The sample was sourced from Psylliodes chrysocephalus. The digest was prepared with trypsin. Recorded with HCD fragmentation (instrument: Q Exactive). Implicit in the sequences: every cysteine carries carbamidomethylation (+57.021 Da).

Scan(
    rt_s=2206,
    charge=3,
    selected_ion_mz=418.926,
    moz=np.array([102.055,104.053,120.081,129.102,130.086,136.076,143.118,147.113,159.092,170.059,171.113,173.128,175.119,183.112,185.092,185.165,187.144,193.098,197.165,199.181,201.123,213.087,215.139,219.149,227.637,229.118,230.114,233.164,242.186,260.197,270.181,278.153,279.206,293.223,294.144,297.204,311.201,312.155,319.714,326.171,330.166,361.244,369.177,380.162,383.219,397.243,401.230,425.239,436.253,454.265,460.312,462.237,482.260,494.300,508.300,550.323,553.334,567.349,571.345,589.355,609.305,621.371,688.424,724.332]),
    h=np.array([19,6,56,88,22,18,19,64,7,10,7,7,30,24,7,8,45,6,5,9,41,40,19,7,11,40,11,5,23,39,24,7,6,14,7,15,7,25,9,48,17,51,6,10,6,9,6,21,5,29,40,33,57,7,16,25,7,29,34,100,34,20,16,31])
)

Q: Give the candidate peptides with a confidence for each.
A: LKPDLVEVTLK
Match confidence: confident
Other possibilities: none found

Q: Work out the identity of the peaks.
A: y1+ at 147.113, y2+ at 260.197, y3+ at 361.244, y4+ at 460.312, y5+ at 589.355, y6+ at 688.424, y10++ at 571.345, b2+ at 242.186, b4+ at 454.265, b4++ at 227.637, b5+ at 567.349, y1-H2O+ at 129.102, y1-NH3+ at 130.086, b4-H2O+ at 436.253, b5-NH3+ at 550.323, internal-EVT-H2O at 312.155, internal-PDL at 326.171, internal-EVT at 330.166, internal-PDLV at 425.239, imm. E at 102.055

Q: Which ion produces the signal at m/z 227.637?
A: What appears at m/z 227.637 is b4++, namely the first 4 residues (LKPD), charge 2+.